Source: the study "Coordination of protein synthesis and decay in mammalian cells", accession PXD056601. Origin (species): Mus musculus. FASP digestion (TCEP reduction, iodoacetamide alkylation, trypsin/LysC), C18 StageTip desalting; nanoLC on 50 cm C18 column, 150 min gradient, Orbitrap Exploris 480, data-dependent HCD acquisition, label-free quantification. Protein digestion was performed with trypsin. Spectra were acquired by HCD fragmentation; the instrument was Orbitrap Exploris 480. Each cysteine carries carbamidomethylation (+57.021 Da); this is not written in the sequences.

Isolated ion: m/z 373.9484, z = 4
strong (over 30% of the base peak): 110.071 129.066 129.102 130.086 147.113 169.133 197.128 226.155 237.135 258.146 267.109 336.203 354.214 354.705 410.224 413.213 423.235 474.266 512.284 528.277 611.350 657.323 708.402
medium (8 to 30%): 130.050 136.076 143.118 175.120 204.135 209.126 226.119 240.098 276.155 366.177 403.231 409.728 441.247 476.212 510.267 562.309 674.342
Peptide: KPQSSEQPVVHEK (almost certain, 99%)
Modifications: none; Molecular formula: C64H105N19O22; Calculated mass: 1491.7682 Da; Intensity explained: 82%; Backbone bonds with an ion: 11 of 12; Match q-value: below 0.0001; Protein match: Calpastatin (Cast, P51125); Measured neutral mass: 1491.764 Da; Stretches of unproven order: K1-P2
Peak identities: immonium H 110.071 | y1-H2O 129.102 | y1-NH3 130.086 | y1 147.113 | PV-CO internal 169.133 | PV internal 197.128 | b2-NH3 209.126 | PQ internal 226.119 | b2 226.155 | VH internal 237.135 | y2-H2O 258.146 | HE internal 267.109 | y2 276.155 | b3-H2O 336.203 | b3 354.214 | y6²⁺ 354.705 | VHE internal 366.177 | y7-H2O²⁺ 409.728 | y7-NH3²⁺ 410.224 | y3 413.213 | b4-H2O 423.235 | b4 441.247 | b5-H2O 510.267 | y4 512.284 | b5 528.277 | y5 611.350 | b6 657.323 | y6 708.402